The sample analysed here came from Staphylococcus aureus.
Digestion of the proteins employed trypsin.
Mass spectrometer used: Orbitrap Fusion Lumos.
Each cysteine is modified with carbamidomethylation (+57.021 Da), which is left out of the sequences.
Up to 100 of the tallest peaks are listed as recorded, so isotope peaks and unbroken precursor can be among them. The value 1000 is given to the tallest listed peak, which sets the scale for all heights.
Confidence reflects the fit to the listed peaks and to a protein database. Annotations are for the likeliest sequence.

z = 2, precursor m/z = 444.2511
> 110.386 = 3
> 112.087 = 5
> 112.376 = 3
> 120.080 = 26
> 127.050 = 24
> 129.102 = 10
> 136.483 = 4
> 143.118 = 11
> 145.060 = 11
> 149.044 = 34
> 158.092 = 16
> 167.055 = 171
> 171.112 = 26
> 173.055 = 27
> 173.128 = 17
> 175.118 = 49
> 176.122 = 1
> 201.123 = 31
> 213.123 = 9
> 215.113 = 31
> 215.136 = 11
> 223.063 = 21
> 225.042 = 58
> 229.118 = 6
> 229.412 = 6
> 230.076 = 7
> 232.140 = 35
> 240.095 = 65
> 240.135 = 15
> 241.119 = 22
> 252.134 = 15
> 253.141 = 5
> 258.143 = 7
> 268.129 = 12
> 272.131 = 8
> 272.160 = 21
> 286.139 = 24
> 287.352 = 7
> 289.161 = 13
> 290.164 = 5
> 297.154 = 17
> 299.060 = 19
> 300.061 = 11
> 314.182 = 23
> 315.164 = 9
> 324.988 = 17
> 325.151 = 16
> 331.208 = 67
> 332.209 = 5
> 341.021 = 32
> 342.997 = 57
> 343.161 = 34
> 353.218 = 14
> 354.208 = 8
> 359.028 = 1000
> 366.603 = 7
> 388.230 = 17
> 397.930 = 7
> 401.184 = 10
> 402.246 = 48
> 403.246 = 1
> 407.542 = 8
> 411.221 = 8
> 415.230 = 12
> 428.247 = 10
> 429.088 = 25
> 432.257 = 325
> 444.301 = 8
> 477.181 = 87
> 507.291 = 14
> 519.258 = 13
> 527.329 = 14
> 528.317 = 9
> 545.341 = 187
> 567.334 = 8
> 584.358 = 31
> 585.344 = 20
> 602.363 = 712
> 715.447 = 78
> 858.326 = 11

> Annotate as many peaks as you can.
y1 +R (175.118) | y2 +G (232.140) | y3 +V (331.208) | y4 +T (432.257) | y5 +L (545.341) | y6 +G (602.363) | y7 +L (715.447) | b2 +GD (173.055) | b3 +L (286.139) | b4 +G (343.161) | y1-NH3 (158.092) | y2-NH3 (215.113) | y3-NH3 (314.182) | y4-NH3 (415.230) | y5-H2O (527.329) | y5-NH3 (528.317) | b3-H2O (268.129) | b4-H2O (325.151) | a2 (145.060) | a3 (258.143) | a4 (315.164) | int LG-CO (143.118) | int LG (171.112) | int TV-CO (173.128) | int TV (201.123) | int DL (229.118) | int GLT (272.160) | imm. R-NH3 (112.087) | y1 13C (176.122) | y3 13C (332.209)

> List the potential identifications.
- GDLGLTVGR, 99%